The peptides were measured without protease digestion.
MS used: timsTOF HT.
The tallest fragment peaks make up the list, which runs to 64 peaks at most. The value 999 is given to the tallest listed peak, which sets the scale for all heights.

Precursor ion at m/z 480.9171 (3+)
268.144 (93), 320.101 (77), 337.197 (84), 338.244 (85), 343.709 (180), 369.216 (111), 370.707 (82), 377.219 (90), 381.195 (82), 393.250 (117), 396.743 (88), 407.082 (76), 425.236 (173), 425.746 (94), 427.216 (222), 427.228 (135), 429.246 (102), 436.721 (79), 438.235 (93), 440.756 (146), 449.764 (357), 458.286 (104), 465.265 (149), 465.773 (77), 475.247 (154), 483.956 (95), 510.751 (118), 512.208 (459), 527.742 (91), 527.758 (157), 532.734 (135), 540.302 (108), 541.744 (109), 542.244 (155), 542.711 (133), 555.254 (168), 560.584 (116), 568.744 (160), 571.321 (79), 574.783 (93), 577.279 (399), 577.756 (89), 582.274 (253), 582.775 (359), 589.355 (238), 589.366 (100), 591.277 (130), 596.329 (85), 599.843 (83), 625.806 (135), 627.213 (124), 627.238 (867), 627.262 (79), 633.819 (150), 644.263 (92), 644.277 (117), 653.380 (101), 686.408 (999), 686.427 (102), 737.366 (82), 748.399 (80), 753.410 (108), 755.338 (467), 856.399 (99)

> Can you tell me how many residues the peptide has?
Peptide length = 12 residues.

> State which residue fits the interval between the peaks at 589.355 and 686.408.
Gap of 97.053 observed, consistent with residue mass 97.053 for proline (P).

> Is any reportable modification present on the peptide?
Yes. The peptide carries the following: cyclisation to pyroglutamate on the N-terminus.

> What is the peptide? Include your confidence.
(pyro)-QREDDKPETVIK [secure, 99%]

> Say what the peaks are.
{"b(2)": 268.144, "y(6)++": 343.709, "y(8)++": 465.265, "parent-NH3+++": 475.247, "b(4)": 512.208, "b(9)-H2O++": 532.734, "internal-PETVI": 540.302, "b(9)++": 541.744, "b(10)-H2O++": 582.274, "b(10)-H2O++ isotope": 582.775, "y(5)": 589.355, "b(10)++": 591.277, "b(5)": 627.238, "y(6)": 686.408, "b(6)": 755.338}

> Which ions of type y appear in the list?
y5, y6 and y8.

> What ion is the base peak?
m/z 686.408 is labelled y(6), which refers to the last 6 residues (PETVIK), charge 1+.